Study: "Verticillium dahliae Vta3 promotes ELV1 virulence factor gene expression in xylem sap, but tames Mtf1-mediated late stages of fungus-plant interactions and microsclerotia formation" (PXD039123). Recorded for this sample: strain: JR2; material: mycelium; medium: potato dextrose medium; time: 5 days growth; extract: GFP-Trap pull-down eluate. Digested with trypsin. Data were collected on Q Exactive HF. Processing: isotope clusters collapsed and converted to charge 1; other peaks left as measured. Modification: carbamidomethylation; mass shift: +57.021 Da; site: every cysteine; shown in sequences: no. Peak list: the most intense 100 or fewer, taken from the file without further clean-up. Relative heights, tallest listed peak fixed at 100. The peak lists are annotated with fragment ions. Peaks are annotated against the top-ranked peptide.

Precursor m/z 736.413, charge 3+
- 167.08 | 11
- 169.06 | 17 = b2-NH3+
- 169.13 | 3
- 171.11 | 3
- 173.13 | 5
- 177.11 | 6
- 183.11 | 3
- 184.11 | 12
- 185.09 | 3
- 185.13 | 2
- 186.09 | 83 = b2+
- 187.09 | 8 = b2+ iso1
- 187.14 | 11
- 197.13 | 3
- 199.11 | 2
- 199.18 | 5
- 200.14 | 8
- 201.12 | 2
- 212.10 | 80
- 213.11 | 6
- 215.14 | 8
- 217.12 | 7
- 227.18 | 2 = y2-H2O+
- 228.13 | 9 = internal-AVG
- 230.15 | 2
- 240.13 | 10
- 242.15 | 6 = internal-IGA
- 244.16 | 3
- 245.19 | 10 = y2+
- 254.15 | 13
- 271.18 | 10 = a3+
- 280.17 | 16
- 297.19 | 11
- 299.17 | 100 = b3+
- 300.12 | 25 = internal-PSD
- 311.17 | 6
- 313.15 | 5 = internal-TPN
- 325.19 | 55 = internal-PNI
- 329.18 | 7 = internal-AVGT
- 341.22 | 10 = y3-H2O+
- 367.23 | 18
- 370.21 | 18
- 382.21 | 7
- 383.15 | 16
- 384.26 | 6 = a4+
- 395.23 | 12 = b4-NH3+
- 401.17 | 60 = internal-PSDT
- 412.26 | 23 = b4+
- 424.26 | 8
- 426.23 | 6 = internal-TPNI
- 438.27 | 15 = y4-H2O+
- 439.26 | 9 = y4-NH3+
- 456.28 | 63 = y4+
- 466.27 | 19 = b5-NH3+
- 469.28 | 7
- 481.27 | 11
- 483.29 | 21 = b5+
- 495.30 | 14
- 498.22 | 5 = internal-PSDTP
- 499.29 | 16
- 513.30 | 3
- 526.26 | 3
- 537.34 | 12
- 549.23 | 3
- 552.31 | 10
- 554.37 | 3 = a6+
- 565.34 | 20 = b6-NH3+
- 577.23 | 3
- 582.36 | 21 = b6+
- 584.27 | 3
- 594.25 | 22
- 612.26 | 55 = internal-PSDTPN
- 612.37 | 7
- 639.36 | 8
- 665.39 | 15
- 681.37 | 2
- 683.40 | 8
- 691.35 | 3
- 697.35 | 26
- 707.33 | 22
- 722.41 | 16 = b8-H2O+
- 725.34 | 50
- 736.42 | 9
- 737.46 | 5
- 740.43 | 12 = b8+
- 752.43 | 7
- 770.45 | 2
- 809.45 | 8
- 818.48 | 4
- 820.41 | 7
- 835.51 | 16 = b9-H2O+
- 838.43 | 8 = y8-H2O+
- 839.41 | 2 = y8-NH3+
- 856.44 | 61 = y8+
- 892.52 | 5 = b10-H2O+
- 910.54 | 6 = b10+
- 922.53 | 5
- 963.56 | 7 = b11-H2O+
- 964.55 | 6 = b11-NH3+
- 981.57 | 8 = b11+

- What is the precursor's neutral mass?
  Result 2206.217 Da; calc: (m/z − 1.00728) × 3.

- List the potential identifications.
  ANLIAVGTIGALSGIPSDTPNIL (99%)

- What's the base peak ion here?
  m/z 299.17 is identified as b3+, representing the first 3 residues (ANL), charge 1+.